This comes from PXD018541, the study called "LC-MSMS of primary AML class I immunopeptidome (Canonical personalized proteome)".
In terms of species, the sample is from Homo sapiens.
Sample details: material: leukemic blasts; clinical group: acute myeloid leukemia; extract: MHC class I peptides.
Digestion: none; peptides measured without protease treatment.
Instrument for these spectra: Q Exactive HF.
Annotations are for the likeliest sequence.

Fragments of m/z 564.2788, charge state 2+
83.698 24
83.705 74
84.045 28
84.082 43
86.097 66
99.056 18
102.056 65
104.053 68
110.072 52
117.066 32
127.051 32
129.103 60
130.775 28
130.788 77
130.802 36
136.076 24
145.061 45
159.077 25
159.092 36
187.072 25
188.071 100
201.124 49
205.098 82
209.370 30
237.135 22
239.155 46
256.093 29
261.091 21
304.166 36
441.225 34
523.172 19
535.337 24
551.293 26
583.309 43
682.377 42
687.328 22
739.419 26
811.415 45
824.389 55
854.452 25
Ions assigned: 205.098: y1+, 304.166: y2+, 441.225: y3+, 739.419: y6+, 854.452: y7+, 145.061: b2+, 687.328: b7+, 824.389: b8+, 127.051: b2-H2O+, 256.093: b3-H2O+, 117.066: a2+, 84.045: imm E-H2O, 84.082: imm K-NH3, 86.097: imm L/I, 102.056: imm E, 110.072: imm H, 159.092: imm W
Rank 1: GSEDGKIHVW
Estimated probability: 0.99
Chemical formula: C50H74N14O16
Theoretical neutral mass: 1126.5407 Da
Intensity explained: 43%
Bonds covered: 6 of 9
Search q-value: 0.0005
Protein match: WD repeat-containing protein 82 (WDR82, Q6UXN9)
Protein positions: 257-266
Organism: Homo sapiens
Observed mass: 1126.543 Da
Stretches of unproven order: G1-S2, G5-I7